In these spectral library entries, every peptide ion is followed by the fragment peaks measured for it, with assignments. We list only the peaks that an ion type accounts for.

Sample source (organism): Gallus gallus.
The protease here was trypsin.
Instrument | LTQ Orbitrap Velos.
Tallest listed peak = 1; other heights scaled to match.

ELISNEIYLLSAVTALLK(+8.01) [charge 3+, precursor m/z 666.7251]
```text
102.055 | 0.056 a1,
131.082 | 0.039 internal SA-CO,
136.076 | 0.626 imm(Y),
137.116 | 0.032 y1-H2O,
155.128 | 0.086 y1,
159.077 | 0.049 internal SA,
173.129 | 0.069 internal IS-CO,
183.113 | 0.045 internal IS-H2O,
199.181 | 0.062 internal LI-CO,
201.124 | 0.091 internal IS,
202.082 | 0.051 internal SN,
215.139 | 0.245 a2,
225.123 | 0.042 b2-H2O,
227.176 | 0.046 internal LI,
243.134 | 0.182 b2,
244.093 | 0.054 internal NE,
249.160 | 0.072 internal IY-CO,
268.211 | 0.089 y2,
277.155 | 0.060 internal IY,
286.177 | 0.049 internal TAL,
331.126 | 0.118 internal SNE,
338.208 | 0.075 b3-H2O,
356.220 | 0.045 b3,
357.176 | 0.046 internal NEI,
381.294 | 0.058 y3,
444.206 | 0.110 internal ISNE,
452.332 | 0.073 y4,
553.381 | 0.191 y5,
557.293 | 0.034 b5,
652.449 | 0.326 y6,
686.335 | 0.209 b6,
723.485 | 0.347 y7,
781.405 | 0.159 b7-H2O,
799.419 | 0.205 b7,
810.517 | 1.000 y8,
923.602 | 0.467 y9,
944.475 | 0.051 b8-H2O,
962.481 | 0.274 b8,
1036.686 | 0.165 y10,
1075.568 | 0.105 b9,
1199.749 | 0.174 y11
```
Probability correct: 99%

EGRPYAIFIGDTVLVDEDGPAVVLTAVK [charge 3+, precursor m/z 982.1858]
```text
102.055 | 0.098 a1,
120.081 | 0.347 imm(F),
129.102 | 0.172 y1-H2O,
136.076 | 0.169 imm(Y),
143.118 | 0.081 internal IG-CO,
147.113 | 0.122 y1,
169.097 | 0.090 internal PA,
171.113 | 0.067 internal IG,
187.144 | 0.074 internal LT-CO,
197.129 | 0.063 internal LT-H2O,
201.124 | 0.156 y4-NH3++,
213.160 | 0.100 internal VL,
215.140 | 0.142 internal LT,
226.118 | 0.086 internal GPA,
317.218 | 0.073 y3,
418.267 | 0.127 y4,
531.349 | 0.167 y5,
610.306 | 0.095 b11++,
630.421 | 0.196 y6,
758.402 | 0.125 b14-NH3++,
787.411 | 0.363 b7,
897.586 | 0.214 y9,
934.477 | 0.154 b8,
935.475 | 0.178 b8 13C,
954.604 | 0.518 y10,
1047.560 | 0.442 b9,
1069.627 | 0.241 y11,
1198.667 | 0.222 y12,
1219.605 | 0.174 b11,
1302.646 | 1.000 b12-H2O,
1313.696 | 0.849 y13,
1320.658 | 0.645 b12,
1401.718 | 0.662 b13-H2O,
1412.764 | 0.521 y14,
1419.727 | 0.225 b13,
1525.845 | 0.163 y15
```
Probability correct: 90%

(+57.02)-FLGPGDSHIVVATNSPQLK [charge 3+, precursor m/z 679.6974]
```text
101.071 | 0.214 imm(Q),
110.072 | 0.310 imm(H),
120.081 | 0.509 imm(F),
129.102 | 0.848 y1-H2O,
130.087 | 0.132 y1-NH3,
143.118 | 0.190 internal LG-CO,
147.113 | 0.223 y1,
171.113 | 0.079 internal LG,
177.102 | 0.742 a1,
212.104 | 0.071 internal GPG,
226.118 | 0.091 internal PQ,
260.197 | 0.081 y2,
290.187 | 0.958 a2,
318.181 | 0.117 b2,
375.202 | 0.070 b3,
485.311 | 0.068 y4,
858.475 | 0.131 y8,
916.993 | 0.114 y18++,
957.531 | 0.121 y9,
1056.611 | 0.235 y10,
1662.886 | 0.204 y16,
1719.905 | 1.000 y17
```
Probability correct: 90%